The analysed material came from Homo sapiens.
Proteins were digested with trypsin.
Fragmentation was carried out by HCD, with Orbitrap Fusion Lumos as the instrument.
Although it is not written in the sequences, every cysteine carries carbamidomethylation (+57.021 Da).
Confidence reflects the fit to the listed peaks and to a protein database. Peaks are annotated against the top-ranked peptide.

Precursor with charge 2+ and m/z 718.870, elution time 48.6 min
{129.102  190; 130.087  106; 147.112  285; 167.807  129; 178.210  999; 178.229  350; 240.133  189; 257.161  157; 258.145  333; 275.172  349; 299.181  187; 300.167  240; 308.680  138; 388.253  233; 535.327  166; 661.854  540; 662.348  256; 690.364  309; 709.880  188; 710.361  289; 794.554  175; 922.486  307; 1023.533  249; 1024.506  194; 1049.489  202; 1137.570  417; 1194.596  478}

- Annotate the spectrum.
  129.102 [y1-H2O], 130.087 [y1-NH3], 147.112 [y1], 257.161 [y2-H2O], 258.145 [y2-NH3], 275.172 [y2], 300.167 [b2], 388.253 [y3], 535.327 [y4], 710.361 [p-NH3^2], 922.486 [y7], 1023.533 [y8], 1049.489 [b8], 1137.570 [y9], 1194.596 [y10]

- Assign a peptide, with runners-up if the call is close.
  - K[+114.0429]GNTMQQFLQK - 0.99

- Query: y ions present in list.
  y1, y2, y3, y4, y7, y8, y9 and y10.

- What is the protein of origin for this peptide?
  Protein FAM50A (FAM50A, Q14320), residues 219 to 229.

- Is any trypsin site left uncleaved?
  No missed cleavages.